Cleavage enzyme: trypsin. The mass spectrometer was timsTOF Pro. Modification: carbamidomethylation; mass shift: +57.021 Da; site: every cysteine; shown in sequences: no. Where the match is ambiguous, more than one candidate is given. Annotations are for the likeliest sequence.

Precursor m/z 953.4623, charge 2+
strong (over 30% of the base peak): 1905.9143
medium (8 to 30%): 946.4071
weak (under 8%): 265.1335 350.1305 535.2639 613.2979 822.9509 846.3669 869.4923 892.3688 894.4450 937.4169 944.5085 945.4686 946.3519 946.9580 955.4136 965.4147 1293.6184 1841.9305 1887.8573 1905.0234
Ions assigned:
* 1905.9143 = precursor
* 613.2979 = b5
* 1293.6184 = y12
* 535.2639 = y4
Potential peptides: {"YTYGKPVM(+15.99)GSVTATVCR": "low, 60%"}